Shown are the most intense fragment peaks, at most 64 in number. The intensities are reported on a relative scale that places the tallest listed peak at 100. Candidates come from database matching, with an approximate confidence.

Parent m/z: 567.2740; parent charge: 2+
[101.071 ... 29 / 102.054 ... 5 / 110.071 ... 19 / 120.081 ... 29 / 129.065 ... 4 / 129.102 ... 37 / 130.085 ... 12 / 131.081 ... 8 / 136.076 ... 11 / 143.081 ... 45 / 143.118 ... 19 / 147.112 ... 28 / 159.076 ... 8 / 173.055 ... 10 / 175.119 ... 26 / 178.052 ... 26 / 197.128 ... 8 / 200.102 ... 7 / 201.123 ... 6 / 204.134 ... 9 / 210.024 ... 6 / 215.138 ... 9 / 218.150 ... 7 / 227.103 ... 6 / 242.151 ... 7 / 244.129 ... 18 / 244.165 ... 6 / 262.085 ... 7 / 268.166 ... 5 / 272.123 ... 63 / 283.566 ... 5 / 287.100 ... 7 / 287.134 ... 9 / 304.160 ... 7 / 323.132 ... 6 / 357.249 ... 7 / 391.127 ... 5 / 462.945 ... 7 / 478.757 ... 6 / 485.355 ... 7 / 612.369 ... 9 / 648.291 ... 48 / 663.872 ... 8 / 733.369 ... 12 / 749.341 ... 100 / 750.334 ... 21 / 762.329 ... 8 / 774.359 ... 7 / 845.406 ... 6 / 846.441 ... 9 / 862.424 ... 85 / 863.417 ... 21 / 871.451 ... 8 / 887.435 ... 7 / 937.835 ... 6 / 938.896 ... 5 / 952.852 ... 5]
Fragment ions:
m/z 175.12: y1
m/z 304.16: y2
m/z 648.29: y5
m/z 749.34: y6
m/z 862.42: y7
m/z 173.06: b2
m/z 272.12: b3
m/z 287.13: y2-NH3
m/z 244.13: a3
m/z 197.13: LT-H2O internal
m/z 215.14: LT internal
m/z 101.07: immonium Q
m/z 102.05: immonium E
Best candidate: DGVLTSQEER
Certainty: 99%
Could also be: nothing close
Modifications: none; Molecular formula: C45H76N14O20; Calculated mass: 1132.5360 Da; Matched intensity: 46%; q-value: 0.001

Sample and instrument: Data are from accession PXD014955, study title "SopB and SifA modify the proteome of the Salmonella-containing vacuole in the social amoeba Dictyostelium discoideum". Species listed for the study: Dictyostelium discoideum and Salmonella enterica subsp. enterica serovar Typhimurium str. 14028S. Vacuole-enriched fractions run on NuPAGE 4-12% gel, each lane cut into 10 slices, reduced, alkylated, in-gel trypsin digestion, C18 desalting; nano-LC (EASY-nLC 1000, 15 cm C18, 30 min gradient) on Q Exactive Plus, DDA top-10 HCD. Conditions of this sample: fraction: gel slice 2. Protease for the digest: trypsin. Fragment ions were generated by HCD.